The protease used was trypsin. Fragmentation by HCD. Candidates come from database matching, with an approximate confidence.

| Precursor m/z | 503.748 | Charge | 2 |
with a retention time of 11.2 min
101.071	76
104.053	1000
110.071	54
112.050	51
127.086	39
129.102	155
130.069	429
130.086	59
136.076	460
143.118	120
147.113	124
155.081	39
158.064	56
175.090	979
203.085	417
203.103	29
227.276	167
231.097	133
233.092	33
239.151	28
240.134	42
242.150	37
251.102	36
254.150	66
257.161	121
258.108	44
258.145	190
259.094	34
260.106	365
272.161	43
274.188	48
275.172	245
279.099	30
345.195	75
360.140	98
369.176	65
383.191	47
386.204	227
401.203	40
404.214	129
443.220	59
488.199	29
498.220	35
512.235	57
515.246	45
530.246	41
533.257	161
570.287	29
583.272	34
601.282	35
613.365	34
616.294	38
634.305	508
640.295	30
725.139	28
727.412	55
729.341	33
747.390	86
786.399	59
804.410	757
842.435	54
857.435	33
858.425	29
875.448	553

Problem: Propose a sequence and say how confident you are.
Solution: MAGLTEEQK 0.99

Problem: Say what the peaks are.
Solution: 101.071: imm. Q, 104.053: imm. M, 129.102: y(1)-H2O, 130.086: y(1)-NH3, 147.113: y(1), 175.090: a(2), 203.085: b(2), 203.103: TE-CO internal, 231.097: TE internal, 242.150: AGL internal, 254.150: GLT-H2O internal, 257.161: y(2)-H2O, 258.108: EQ internal, 258.145: y(2)-NH3, 259.094: EE internal, 260.106: b(3), 272.161: GLT internal, 275.172: y(2), 360.140: TEE internal, 386.204: y(3)-H2O, 401.203: GLTE internal, 404.214: y(3), 488.199: TEEQ internal, 515.246: y(4)-H2O, 533.257: y(4), 616.294: y(5)-H2O, 634.305: y(5), 747.390: y(6), 786.399: y(7)-H2O, 804.410: y(7), 857.435: y(8)-H2O, 858.425: y(8)-NH3, 875.448: y(8)